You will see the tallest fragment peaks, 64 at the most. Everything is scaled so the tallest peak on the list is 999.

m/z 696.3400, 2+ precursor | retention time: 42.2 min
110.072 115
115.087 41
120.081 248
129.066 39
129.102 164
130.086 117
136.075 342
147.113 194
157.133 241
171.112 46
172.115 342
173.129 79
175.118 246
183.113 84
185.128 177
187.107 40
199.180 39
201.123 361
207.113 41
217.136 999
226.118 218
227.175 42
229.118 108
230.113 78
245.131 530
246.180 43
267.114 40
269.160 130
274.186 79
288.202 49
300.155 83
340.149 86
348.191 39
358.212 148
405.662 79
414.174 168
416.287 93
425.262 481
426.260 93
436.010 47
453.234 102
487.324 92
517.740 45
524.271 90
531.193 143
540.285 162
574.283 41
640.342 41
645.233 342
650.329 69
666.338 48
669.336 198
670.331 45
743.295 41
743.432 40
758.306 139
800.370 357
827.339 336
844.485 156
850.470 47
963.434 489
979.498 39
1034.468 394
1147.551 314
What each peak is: y1 at 175.118, y2 at 288.202, y3 at 425.262, y4 at 540.285, y5 at 669.336, y6 at 800.370, y7 at 963.434, y8 at 1034.468, y8^2+ at 517.740, y9 at 1147.551, y9^2+ at 574.283, b2 at 245.131, b3 at 358.212, a2 at 217.136, internal LA-28 at 157.133, internal LA at 185.128, internal IL-28 at 199.180, internal IL at 227.175, internal LAY at 348.191, imm. H at 110.072, imm. Y at 136.075
Top candidate: MILAYMEDHLR (confidence 99%)
Mods: none
Chemical formula: C61H98N16O17S2
Mass error: -5.9 ppm
Matched intensity: 53%
Organism: Homo sapiens
Measured neutral mass: 1390.665 Da

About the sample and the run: The sample originates from Homo sapiens. Acquired with HCD fragmentation.